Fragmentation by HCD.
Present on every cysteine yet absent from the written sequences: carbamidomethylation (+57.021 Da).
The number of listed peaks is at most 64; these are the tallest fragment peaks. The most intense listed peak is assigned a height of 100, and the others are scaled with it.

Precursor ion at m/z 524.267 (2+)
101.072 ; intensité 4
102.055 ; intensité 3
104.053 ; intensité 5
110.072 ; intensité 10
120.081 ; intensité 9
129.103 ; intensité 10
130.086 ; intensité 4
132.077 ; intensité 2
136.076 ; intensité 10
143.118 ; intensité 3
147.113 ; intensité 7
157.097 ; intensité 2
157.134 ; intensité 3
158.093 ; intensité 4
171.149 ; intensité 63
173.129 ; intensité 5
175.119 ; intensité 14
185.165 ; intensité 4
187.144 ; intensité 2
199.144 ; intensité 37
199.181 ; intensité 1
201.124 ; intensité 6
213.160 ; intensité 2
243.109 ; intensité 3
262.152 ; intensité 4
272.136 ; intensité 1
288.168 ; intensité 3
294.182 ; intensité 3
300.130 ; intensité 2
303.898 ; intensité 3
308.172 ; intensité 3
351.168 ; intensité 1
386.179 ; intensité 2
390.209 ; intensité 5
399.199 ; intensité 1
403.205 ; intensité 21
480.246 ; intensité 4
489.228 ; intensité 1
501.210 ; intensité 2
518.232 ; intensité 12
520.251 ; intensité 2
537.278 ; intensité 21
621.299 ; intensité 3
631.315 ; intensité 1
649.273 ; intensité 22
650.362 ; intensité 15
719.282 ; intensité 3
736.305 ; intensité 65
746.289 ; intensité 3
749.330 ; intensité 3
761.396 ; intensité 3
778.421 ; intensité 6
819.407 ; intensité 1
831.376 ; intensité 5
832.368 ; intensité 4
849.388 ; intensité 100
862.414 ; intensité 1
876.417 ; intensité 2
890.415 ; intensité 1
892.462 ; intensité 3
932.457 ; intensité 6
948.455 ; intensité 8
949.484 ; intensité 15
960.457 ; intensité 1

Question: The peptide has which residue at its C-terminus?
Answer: R, arginine.

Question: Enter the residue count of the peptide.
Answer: Residue count: 9.

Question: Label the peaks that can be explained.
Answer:
y1	175.119
y3	403.205
y4	518.232
y5	649.273
y6	736.305
y7	849.388
y8	948.455
b2	199.144
y1-NH3	158.093
y2-NH3	272.136
y3-NH3	386.179
y4-NH3	501.210
y6-NH3	719.282
y7-H2O	831.376
y7-NH3	832.368
a2	171.149
internal LS-CO	173.129
internal VL-CO	185.165
internal LS	201.124
internal VL	213.160
M immonium	104.053

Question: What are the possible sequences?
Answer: {"VVLSMDNNR": "99%"}

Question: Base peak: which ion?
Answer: The m/z 849.388 peak is y7, meaning the last 7 residues (LSMDNNR), charge 1+.

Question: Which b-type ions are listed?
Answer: b2.

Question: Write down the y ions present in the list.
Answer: y1, y3, y4, y5, y6, y7 and y8.